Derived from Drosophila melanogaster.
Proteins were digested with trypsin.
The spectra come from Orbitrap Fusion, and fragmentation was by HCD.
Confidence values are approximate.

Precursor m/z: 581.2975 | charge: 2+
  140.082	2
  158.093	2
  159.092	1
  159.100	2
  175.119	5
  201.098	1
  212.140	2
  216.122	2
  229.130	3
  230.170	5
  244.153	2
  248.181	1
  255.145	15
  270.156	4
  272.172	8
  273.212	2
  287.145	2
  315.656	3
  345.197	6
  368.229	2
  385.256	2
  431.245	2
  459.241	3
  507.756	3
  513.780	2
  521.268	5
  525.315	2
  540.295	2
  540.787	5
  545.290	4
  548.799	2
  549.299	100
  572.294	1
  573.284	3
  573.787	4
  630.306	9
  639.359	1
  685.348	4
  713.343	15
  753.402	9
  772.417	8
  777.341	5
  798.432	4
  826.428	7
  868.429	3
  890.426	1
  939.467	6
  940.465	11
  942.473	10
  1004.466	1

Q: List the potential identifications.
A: (+229.16)-DNNGM(+15.99)IPR 99%

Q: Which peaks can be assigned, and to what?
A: {"158.09": "y1-NH3", "175.12": "y1", "230.17": "cleaved tag", "255.15": "y2-NH3", "272.17": "y2", "345.20": "b1", "368.23": "y3-NH3", "385.26": "y3", "431.25": "a2", "459.24": "b2", "525.32": "y5-CH4SO", "545.29": "a3", "549.30": "prec-CH4SO 2+", "572.29": "prec-H2O 2+", "573.28": "b3", "630.31": "b4", "639.36": "y6-CH4SO", "713.34": "b5-CH4SO", "753.40": "y7-CH4SO", "777.34": "b5", "826.43": "b6-CH4SO", "890.43": "b6"}

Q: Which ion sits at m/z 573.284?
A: m/z 573.284 is identified as b3, representing the first 3 residues (DNN), charge 1+.

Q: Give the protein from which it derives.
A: Short stop, isoform H (shot, A1Z9J3), residues 8386 to 8393.